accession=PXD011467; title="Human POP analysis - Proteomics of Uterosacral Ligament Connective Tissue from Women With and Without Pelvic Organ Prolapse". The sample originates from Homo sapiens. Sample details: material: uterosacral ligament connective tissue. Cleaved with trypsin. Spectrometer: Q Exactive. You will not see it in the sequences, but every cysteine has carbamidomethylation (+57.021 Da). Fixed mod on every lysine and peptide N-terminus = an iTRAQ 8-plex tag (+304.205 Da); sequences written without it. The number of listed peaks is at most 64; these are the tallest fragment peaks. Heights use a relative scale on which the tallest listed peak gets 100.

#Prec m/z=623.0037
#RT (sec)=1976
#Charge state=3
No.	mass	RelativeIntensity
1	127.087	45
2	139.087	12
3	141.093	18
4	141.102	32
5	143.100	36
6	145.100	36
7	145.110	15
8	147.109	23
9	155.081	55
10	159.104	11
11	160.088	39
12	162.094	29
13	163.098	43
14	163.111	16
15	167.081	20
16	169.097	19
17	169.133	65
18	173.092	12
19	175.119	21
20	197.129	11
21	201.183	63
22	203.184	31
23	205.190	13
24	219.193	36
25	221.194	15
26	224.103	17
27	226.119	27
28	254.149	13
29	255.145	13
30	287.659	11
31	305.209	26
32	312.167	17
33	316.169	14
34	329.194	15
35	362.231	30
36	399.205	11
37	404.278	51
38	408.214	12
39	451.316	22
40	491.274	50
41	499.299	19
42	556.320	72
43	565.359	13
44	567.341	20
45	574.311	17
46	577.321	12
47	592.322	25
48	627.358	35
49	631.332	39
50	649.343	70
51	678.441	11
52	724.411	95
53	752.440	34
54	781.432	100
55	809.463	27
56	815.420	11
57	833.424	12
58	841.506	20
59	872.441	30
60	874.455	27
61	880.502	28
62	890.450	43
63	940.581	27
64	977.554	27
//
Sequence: GETGPSGPVGPAGAVGPR
Probability correct: 0.99
Also possible: -
Modified residues: only the fixed ones
Monoisotopic mass: 1865.9902 Da
Precursor mass error: -0.5 ppm
Explained intensity: 56%
Protein: Collagen alpha-2(I) chain (COL1A2, P08123)
Location: 979-996
Organism: Homo sapiens
Precursor neutral mass: 1865.989 Da
Matched peaks: 175.119 (y(1)), 329.194 (y(3)), 499.299 (y(5)), 556.320 (y(6)), 627.358 (y(7)), 724.411 (y(8)), 781.432 (y(9)), 880.502 (y(10)), 977.554 (y(11)), 362.231 (b(1)), 491.274 (b(2)), 592.322 (b(3)), 649.343 (b(4)), 833.424 (b(6)), 890.450 (b(7)), 255.145 (y(2)-NH3), 312.167 (y(3)-NH3), 574.311 (b(3)-H2O), 631.332 (b(4)-H2O), 815.420 (b(6)-H2O), 872.441 (b(7)-H2O), 127.087 (int. GP-CO), 141.102 (int. PA-CO), 155.081 (int. GP), 169.097 (int. PA), 169.133 (int. PV-CO), 197.129 (int. PV), 226.119 (int. GPA), 254.149 (int. GPV)